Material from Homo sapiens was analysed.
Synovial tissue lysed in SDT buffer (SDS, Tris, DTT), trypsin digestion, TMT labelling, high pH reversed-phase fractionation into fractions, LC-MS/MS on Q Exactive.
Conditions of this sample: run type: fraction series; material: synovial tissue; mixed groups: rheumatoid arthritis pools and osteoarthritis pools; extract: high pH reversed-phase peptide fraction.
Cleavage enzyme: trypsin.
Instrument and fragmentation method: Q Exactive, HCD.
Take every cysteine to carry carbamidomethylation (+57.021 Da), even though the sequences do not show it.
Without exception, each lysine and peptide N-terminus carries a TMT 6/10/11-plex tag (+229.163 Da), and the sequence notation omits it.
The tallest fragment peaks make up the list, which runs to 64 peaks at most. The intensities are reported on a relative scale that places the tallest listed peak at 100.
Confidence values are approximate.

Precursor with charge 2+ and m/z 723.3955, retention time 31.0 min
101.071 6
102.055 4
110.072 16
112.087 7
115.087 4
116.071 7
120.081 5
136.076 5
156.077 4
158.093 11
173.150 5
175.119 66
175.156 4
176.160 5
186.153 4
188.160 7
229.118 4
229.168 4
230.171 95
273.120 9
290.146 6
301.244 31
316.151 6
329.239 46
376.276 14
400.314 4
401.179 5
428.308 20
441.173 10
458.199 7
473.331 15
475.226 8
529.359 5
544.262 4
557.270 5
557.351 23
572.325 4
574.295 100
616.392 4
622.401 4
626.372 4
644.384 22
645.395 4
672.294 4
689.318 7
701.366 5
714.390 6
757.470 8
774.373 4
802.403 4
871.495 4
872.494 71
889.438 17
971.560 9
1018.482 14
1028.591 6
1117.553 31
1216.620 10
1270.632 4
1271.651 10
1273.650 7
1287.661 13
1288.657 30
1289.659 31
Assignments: 574.30 (y5) | 230.17 (tag ion) | 872.49 (b6) | 175.12 (y1) | 329.24 (b1) | 301.24 (a1) | 1117.55 (y10) | 557.35 (b3) | 644.38 (b4) | 428.31 (b2) | 889.44 (y8) | 1018.48 (y9) | 158.09 (y1-NH3) | 273.12 (y2-NH3) | 971.56 (b7) | 757.47 (b5) | 475.23 (y4) | 458.20 (y4-NH3) | 112.09 (immonium R-NH3) | 689.32 (y6) | 316.15 (internal-VES) | 101.07 (immonium Q) | 714.39 (precursor-H2O++) | 1028.59 (b8) | 290.15 (y2) | 557.27 (y5-NH3) | 529.36 (a3) | 401.18 (y3-NH3) | 102.06 (immonium E) | 802.40 (y7) | 229.12 (internal-VE) | 616.39 (a4) | 672.29 (y6-NH3) | 400.31 (a2) | 626.37 (b4-H2O)
Top candidate: VVESLDVGQDR
How sure: 99%
Elemental formula: C58[13C]4H105N16[15N]O22
Mass error: +2.8 ppm
Explained intensity: 73%
Bonds covered: 10 of 10
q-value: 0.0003
Protein match: Collagen alpha-3(VI) chain (COL6A3, P12111)
Measured neutral mass: 1444.776 Da
Stretches of unproven order: none